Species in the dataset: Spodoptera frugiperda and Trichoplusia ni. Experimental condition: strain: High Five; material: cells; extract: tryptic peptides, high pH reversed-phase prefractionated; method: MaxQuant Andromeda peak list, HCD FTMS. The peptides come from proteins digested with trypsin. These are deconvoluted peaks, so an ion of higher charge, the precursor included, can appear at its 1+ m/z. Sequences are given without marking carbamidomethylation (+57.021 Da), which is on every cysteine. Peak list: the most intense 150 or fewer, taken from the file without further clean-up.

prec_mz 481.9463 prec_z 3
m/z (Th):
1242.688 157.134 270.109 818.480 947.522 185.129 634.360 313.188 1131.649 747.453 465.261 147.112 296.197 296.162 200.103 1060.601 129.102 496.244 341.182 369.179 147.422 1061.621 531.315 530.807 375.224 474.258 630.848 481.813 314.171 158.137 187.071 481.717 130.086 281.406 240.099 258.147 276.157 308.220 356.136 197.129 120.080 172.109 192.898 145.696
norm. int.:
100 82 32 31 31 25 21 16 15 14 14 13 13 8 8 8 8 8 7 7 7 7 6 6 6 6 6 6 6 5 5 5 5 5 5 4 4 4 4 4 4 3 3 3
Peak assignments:
147.112	y1 +K
276.157	y2 +E
375.224	y3 +V
634.360	y5 +KM
747.453	y6 +L
818.480	y7 +A
947.522	y8 +E
474.258	y8++
1060.601	y9 +L
530.807	y9++
1131.649	y10 +A
185.129	b2 +AL
313.188	b3 +Q
129.102	y1-H2O
130.086	y1-NH3
258.147	y2-H2O
465.261	y8-H2O++
1242.688	y11-NH3
296.162	b3-NH3
157.134	a2
172.109	internal-QA-CO
200.103	internal-QA
314.171	internal-ALE
158.137	a2 isotope
Best match: ALQALEALKMVEK
Posterior probability: 0.99
Monoisotopic mass: 1442.8167 Da | Bond coverage: 10 of 12 | Observed mass: 1442.817 Da